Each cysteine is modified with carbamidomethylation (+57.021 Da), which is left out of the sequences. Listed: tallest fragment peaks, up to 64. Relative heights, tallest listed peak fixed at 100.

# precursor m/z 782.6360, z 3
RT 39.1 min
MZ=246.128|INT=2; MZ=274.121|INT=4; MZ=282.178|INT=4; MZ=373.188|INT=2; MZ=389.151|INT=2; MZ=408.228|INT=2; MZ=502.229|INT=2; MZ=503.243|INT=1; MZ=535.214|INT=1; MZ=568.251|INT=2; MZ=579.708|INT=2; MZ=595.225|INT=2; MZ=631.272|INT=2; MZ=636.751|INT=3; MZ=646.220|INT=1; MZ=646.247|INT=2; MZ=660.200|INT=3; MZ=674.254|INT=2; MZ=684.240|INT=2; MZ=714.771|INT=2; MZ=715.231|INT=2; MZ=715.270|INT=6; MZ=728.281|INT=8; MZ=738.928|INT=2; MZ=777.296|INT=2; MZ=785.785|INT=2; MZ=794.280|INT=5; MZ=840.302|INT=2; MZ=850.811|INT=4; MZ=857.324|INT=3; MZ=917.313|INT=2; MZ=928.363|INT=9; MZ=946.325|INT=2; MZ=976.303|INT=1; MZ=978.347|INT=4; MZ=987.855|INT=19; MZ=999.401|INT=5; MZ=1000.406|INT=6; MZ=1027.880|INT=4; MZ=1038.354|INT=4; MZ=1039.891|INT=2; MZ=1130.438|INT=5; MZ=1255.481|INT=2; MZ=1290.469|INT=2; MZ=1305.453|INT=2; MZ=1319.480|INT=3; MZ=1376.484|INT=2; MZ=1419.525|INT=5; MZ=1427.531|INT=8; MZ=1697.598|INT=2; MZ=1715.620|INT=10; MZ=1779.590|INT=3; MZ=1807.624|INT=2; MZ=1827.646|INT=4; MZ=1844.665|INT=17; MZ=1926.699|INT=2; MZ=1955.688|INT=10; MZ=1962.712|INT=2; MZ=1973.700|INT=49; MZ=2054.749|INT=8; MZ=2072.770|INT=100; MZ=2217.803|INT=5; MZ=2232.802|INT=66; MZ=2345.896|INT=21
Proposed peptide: LCVEEQCHCMAAECCNFK, 99%
Mods: only the fixed ones | Elemental formula: C92H144N28O32S6 | Bonds covered: 15 of 17 | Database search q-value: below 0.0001 | Neutral mass: 2344.886 Da
Ion assignments:
246.128,a2
274.121,b2
373.188,b3
408.228,y3
502.229,b4
568.251,y4
631.272,b5
674.254,b10 2+
728.281,y5
794.280,y12 2+
840.302,y6-NH3
857.324,y6
928.363,y7
978.347,y15-H2O 2+
999.401,y8
1027.880,y16-H2O 2+
1130.438,y9
1290.469,y10
1427.531,y11
1697.598,y13-H2O
1715.620,y13
1827.646,y14-NH3
1844.665,y14
1955.688,y15-H2O
1973.700,y15
2054.749,y16-H2O
2072.770,y16
2232.802,y17
2345.896,prec

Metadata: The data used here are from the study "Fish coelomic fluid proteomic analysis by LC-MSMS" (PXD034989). The digestion used trypsin. Measured on timsTOF Pro.